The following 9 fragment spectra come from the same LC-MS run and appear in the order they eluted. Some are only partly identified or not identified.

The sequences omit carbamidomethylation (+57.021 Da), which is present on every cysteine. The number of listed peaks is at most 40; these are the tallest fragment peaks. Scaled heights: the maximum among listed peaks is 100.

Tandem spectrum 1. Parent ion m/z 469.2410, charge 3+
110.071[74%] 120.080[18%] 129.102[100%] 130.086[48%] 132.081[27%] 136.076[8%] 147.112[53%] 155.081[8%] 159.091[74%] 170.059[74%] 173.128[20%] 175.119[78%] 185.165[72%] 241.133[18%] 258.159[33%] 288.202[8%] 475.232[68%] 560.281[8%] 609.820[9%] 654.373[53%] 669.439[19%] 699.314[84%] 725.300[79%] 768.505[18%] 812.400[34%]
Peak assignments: [(175.119, "y1 +R"), (699.314, "y6"), (812.400, "y7 +L"), (475.232, "y8^2+ +H"), (560.281, "y10^2+ +AV"), (609.820, "y11^2+ +V"), (258.159, "a2"), (110.071, "immonium H"), (159.091, "immonium W")]
Rank 1: WVAVHLSADNHR picked at isotope +1
Probability: 0.99
Other contenders: none
PTMs: none
Matched intensity: 43%
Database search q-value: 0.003
Protein's organism: Pseudomonas putida

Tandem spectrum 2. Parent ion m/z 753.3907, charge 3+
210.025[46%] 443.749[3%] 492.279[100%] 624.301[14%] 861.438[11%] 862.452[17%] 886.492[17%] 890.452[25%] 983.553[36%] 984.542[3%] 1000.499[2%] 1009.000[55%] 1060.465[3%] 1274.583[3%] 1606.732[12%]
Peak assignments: [(886.492, "y8"), (443.749, "y8^2+"), (983.553, "y9 +P"), (492.279, "y9^2+"), (1060.465, "b9"), (1274.583, "b11 +IT")]
Rank 1: SEQDLKETEITPPSGEKLQK picked at isotope +1
Probability: 0.60
Other contenders: none

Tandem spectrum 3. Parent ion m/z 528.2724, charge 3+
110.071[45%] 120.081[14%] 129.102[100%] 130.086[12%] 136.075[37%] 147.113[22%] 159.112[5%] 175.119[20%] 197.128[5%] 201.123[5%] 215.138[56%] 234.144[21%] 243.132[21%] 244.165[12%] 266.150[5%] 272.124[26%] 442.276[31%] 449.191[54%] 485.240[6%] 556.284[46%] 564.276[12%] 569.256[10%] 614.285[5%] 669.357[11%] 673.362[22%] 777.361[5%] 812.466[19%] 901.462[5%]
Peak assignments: [(147.113, "y1 +K"), (234.144, "y2 +S"), (614.285, "y6"), (485.240, "b5"), (243.132, "b5^2+"), (556.284, "b6 +A"), (669.357, "b7 +I"), (129.102, "y1-H2O"), (130.086, "y1-NH3"), (272.124, "AAE internal"), (110.071, "immonium H")]
Rank 1: RGAAEAIEAVAHGDSK picked at isotope +1
Probability: 0.90
Other contenders: none
PTMs: none
Matched intensity: 50%
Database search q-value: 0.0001
Protein's organism: Pseudomonas putida

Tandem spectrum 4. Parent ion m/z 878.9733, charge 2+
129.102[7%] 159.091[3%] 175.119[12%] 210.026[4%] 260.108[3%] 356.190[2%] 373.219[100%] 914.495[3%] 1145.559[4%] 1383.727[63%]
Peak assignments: [(175.119, "y1 +R"), (373.219, "y3 +PT"), (914.495, "y8"), (1383.727, "b12"), (356.190, "y3-NH3"), (159.091, "immonium W")]
Rank 1: AVWLTRDELLADPTR picked at isotope +1
Probability: 0.60
Other contenders: none

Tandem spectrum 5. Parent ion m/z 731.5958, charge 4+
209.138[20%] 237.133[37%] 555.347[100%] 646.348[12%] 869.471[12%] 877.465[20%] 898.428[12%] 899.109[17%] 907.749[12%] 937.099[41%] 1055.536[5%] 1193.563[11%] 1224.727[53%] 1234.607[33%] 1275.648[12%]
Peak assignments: [(555.347, "y5"), (869.471, "y8 +GEQ"), (1055.536, "y9 +W"), (1275.648, "y11 +GY"), (1193.563, "y20^2+"), (937.099, "y24^3+")]
Rank 1: IAQSHPM(ox)GYSQFHFGYWGEQPPTLK picked at isotope +1
Probability: 0.85
Other contenders: none
PTMs: oxidation on M7
Matched intensity: 46%
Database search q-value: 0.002
Protein's organism: Pseudomonas putida

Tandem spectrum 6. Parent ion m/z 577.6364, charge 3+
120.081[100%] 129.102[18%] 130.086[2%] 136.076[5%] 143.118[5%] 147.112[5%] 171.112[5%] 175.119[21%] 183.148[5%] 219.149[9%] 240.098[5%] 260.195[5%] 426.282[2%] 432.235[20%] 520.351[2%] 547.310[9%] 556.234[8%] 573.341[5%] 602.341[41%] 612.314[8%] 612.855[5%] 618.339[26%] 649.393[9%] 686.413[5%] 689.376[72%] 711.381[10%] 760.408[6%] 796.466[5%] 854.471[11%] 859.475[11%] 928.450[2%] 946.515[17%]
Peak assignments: [(175.119, "y1 +R"), (618.339, "y5"), (689.376, "y6 +A"), (859.475, "y8 +GL"), (946.515, "y9 +S"), (240.098, "b2-H2O"), (556.234, "b6-H2O")]
Rank 1: EQGSATPLSGLAAQLMR picked at isotope +1
Probability: 0.65
Other contenders: EQGSATPISGLAAQLMR picked at isotope +1, 0.25
Leucine and isoleucine cannot be told apart here.

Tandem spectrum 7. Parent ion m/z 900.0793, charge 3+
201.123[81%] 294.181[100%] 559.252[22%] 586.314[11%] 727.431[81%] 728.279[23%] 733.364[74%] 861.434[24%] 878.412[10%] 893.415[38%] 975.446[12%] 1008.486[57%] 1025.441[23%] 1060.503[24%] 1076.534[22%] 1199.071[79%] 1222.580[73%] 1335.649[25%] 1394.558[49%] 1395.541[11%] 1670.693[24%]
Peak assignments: [(294.181, "y2 +FK"), (728.279, "y6"), (1394.558, "y12"), (975.446, "y17^2+"), (1060.503, "y19^2+ +AV"), (1076.534, "b10"), (559.252, "b5-H2O"), (586.314, "b11-H2O^2+"), (893.415, "precursor-H2O^3+")]
Rank 1: EGDKFAVLTDILGDEDHLGDM(ox)DFK picked at isotope +2
Probability: 0.90
Other contenders: none
PTMs: oxidation on M21
Matched intensity: 35%
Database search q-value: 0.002
Protein's organism: Pseudomonas putida

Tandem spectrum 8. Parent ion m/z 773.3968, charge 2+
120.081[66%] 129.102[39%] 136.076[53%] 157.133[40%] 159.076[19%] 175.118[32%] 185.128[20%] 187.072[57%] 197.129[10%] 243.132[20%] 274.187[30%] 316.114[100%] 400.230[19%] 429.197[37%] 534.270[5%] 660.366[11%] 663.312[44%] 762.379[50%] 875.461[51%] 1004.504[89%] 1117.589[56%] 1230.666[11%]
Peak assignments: [(175.118, "y1 +R"), (274.187, "y2 +V"), (534.270, "y4 +ME"), (663.312, "y5 +E"), (762.379, "y6 +V"), (875.461, "y7 +L"), (1004.504, "y8 +E"), (1117.589, "y9 +L"), (1230.666, "y10 +L"), (187.072, "b2 +DA"), (316.114, "b3 +E"), (429.197, "b4 +L"), (159.076, "a2"), (243.132, "EL internal")]
Rank 1: DAELLELVEMEVR
Probability: 0.99
Other contenders: none
PTMs: none
Error: +2.2 ppm
Matched intensity: 70%
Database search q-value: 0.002

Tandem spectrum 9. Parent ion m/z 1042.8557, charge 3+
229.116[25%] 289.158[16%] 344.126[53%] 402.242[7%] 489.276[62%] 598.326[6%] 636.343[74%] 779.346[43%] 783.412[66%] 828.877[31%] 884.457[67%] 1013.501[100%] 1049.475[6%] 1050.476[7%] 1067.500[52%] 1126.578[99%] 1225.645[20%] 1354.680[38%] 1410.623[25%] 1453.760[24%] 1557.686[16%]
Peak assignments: [(289.158, "y2 +NR"), (402.242, "y3 +L"), (489.276, "y4 +S"), (636.343, "y5 +F"), (783.412, "y6 +F"), (884.457, "y7 +T"), (1013.501, "y8 +E"), (1126.578, "y9 +L"), (1225.645, "y10 +V"), (1354.680, "y11 +E"), (1453.760, "y12 +V"), (1067.500, "b9"), (1049.475, "b9-H2O"), (1050.476, "b9-NH3"), (229.116, "VE internal")]
Rank 1: VVLFNDDYTPM(ox)DFVVEVLETFFSLNR picked at isotope +1
Probability: 0.85
Other contenders: none
PTMs: oxidation on M11
Matched intensity: 79%
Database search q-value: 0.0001
Protein's organism: Pseudomonas putida

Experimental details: The biological source of the sample is Pseudomonas putida KT2440. The sample: strain: PaW85 (KT2440 isogenic); material: whole cells; genotype: wild type; medium: M9 glucose + casamino acids; time: mid-log phase. Proteins were proteolysed with trypsin. Data were collected on LTQ Orbitrap XL.